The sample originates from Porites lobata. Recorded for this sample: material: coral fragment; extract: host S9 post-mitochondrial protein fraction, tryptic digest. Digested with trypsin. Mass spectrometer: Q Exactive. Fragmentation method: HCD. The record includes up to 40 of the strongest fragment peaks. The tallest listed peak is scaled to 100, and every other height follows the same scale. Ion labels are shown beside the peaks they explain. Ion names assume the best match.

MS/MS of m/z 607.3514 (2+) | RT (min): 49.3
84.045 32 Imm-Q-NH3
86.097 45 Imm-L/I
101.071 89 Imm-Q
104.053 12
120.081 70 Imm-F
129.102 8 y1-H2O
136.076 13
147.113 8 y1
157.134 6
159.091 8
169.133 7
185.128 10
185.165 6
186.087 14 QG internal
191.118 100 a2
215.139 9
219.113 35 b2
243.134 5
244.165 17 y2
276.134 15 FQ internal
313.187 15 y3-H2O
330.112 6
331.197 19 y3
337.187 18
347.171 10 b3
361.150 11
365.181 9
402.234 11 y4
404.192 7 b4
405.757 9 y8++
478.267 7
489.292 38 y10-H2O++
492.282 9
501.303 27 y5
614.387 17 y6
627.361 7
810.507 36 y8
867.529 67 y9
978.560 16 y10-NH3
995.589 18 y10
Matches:
1. AFQGPVIVASPK (99%)
PTMs: none | Calculated monoisotopic mass: 1212.6867 Da | Explained intensity: 83% | Cleavages seen: 9 of 11 | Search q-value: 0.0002 | Taxon: Porites lobata | Neutral mass: 1212.688 Da